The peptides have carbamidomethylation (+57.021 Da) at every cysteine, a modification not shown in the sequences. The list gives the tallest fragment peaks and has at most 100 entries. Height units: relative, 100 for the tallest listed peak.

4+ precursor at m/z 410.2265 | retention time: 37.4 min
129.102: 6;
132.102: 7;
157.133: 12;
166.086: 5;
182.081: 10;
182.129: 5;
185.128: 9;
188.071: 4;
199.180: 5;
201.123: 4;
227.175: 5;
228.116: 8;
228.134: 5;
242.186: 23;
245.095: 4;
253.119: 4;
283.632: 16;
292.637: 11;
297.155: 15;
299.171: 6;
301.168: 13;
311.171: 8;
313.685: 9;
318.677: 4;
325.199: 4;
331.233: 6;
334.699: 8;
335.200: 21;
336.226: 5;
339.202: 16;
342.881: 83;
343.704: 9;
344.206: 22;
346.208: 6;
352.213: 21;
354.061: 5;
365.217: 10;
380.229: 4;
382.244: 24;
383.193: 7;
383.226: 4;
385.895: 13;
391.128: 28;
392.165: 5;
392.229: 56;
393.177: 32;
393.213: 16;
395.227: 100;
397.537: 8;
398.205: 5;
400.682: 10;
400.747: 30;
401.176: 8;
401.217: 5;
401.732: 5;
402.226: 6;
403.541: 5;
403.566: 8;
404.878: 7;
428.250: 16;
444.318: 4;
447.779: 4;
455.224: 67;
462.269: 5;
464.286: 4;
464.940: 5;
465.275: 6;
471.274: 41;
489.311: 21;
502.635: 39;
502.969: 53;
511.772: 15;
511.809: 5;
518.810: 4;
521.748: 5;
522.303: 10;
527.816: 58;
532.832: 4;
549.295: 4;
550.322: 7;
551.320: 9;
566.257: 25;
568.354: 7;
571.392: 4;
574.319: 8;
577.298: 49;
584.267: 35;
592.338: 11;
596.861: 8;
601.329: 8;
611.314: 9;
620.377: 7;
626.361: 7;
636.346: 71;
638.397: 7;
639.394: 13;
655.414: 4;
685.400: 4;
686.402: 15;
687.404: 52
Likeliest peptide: IIKEARETLEGEHL
ID confidence: highly likely
Runners-up: -
Chemical formula: C71H120N20O24; Precursor error: -0.9 ppm; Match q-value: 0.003; Taxon: Chlamydomonas reinhardtii; Measured neutral mass: 1636.877 Da
Annotation: y1 132.102, y3 398.205, y4 455.224, y4²⁺ 228.116, y5 584.267, y5²⁺ 292.637, b2 227.175, b8²⁺ 471.274, b9²⁺ 527.816, b9³⁺ 352.213, b10²⁺ 592.338, b10³⁺ 395.227, y5-H2O 566.257, y5-H2O²⁺ 283.632, b8-H2O²⁺ 462.269, b9-H2O²⁺ 518.810, a2 199.180

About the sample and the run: Organism: Chlamydomonas reinhardtii. Recorded for this sample: run type: fraction series; strain: UTEX 90; material: whole-cell native extract; treatment: DSSO crosslinking (0.5 mM, 1 hour); extract: size exclusion chromatography fraction of native extract; fraction: SEC fraction 13. Digestion protease: chymotrypsin. Instrument: Orbitrap Fusion Lumos (fragmentation by CID).